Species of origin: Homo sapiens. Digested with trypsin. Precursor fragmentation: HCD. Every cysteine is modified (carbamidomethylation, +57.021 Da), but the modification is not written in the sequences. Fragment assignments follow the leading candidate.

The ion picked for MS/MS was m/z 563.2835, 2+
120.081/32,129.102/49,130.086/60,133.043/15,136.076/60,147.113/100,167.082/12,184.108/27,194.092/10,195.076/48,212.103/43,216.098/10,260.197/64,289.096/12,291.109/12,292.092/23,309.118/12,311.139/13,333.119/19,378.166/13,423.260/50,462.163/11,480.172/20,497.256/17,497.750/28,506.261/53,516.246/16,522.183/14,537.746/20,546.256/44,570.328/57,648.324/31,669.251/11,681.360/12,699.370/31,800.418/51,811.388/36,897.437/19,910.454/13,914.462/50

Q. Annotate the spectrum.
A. 120.081 -> imm F, 129.102 -> y1-H2O, 130.086 -> y1-NH3, 136.076 -> imm Y, 147.113 -> y1, 184.108 -> a2, 194.092 -> b2-H2O, 195.076 -> b2-NH3, 212.103 -> b2, 216.098 -> internal-NT, 260.197 -> y2, 309.118 -> b3-NH3, 311.139 -> internal-FY, 378.166 -> internal-TEF, 423.260 -> y3, 497.256 -> y8-H2O²⁺, 497.750 -> y8-NH3²⁺, 506.261 -> y8²⁺, 570.328 -> y4, 681.360 -> y5-H2O, 699.370 -> y5, 800.418 -> y6, 897.437 -> y7-NH3, 914.462 -> y7

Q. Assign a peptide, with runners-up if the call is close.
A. NPNTEFYLK - almost certain